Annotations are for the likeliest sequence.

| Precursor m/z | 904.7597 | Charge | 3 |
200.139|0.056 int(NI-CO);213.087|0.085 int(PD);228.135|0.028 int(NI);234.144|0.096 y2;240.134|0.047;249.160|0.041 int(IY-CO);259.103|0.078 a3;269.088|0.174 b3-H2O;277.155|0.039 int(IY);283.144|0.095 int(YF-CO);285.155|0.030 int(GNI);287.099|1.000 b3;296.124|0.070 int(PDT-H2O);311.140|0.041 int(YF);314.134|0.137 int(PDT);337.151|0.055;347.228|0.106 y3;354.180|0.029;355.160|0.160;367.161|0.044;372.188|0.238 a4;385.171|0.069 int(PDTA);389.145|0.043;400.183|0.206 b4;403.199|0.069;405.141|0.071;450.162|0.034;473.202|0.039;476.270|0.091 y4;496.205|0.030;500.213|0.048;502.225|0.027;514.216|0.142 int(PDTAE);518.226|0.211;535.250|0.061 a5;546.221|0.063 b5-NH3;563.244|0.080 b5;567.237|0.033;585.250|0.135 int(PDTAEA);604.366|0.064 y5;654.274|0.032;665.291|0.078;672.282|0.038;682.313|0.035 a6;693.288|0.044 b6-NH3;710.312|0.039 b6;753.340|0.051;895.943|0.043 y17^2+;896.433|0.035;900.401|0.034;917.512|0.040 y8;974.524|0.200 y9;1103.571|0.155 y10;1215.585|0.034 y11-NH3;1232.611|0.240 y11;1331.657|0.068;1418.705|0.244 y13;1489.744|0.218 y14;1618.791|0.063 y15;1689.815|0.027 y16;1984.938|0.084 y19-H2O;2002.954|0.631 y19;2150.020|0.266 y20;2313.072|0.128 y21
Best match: DGNIYFPDTAEASVEEGGQQKELSK (99%)
PTMs: none; Molecular formula: C116H178N30O45; Calculated monoisotopic mass: 2711.2562 Da; Precursor error: +0.4 ppm; Matched intensity: 82%; Protein match: PCI domain-containing protein (BJF96_g9003, A0A2J8F484); Location: 234-258; Measured neutral mass: 2711.257 Da

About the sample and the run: Material from Verticillium dahliae JR2 was analysed. Mycelium grown 5 days in potato dextrose medium; protein extraction, GFP-Trap agarose pull-down, chloroform-methanol extraction, trypsin digest with RapiGest, StageTip cleanup; nanoLC-MS/MS on Q Exactive HF (HCD), MaxQuant/Perseus label-free analysis. Recorded for this sample: strain: JR2; material: mycelium; medium: potato dextrose medium; time: 5 days growth; extract: GFP-Trap pull-down eluate. Enzyme: trypsin. The instrument was Q Exactive HF. The software merged each recognised isotope cluster into one peak at charge 1.